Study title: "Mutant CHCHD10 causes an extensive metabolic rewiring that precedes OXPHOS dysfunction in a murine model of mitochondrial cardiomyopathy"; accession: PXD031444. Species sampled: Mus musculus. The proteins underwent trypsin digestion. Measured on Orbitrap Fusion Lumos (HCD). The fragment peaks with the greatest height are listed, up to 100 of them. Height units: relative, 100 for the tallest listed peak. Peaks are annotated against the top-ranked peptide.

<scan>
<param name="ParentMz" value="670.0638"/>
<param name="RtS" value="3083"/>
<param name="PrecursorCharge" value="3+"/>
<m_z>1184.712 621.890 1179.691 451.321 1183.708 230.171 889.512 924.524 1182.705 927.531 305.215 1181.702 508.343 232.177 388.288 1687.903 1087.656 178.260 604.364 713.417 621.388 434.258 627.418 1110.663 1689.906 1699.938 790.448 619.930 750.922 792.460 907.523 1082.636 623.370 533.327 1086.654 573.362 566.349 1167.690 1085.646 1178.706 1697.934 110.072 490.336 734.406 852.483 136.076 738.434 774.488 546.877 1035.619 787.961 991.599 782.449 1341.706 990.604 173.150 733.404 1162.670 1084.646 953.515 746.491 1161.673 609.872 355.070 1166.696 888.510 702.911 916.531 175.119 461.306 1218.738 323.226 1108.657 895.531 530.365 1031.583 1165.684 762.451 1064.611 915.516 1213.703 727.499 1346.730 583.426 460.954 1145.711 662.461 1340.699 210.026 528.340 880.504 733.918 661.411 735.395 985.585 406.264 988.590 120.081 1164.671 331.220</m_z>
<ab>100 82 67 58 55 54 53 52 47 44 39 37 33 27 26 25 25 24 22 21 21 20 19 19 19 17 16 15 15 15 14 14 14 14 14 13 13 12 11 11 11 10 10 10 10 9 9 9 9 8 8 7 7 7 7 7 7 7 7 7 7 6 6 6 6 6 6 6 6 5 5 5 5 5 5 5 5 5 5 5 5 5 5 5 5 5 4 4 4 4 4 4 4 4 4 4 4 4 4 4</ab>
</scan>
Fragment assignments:
- 451.321: y1 +K(+304.21)
- 508.343: y2 +G
- 623.370: y3 +D
- 528.340: y4^2 +K(+304.21)
- 1218.738: y5 +Y
- 609.872: y5^2
- 702.911: y6^2 +W
- 738.434: y7^2 +A
- 787.961: y8^2 +V
- 434.258: b1 +(+304.21)-E
- 533.327: b2 +V
- 604.364: b3 +A
- 790.448: b4 +W
- 953.515: b5 +Y
- 750.922: b7^2 +K(+304.21)D
- 406.264: a1
- 762.451: a4
- 136.076: immonium Y
- 305.215: whole tag
First choice: (+304.21)-EVAWYK(+304.21)DGK(+304.21) - very high, 99%
Mods: a TMTpro tag on the N-terminus, a TMTpro tag on K6 and a TMTpro tag on K9 | Formula: C75[13C]21H149N15[15N]6O24 | Theoretical neutral mass: 2007.1611 Da | Explained intensity: 19% | Protein: Titin (Ttn, A2ASS6) | Stretches of unproven order: none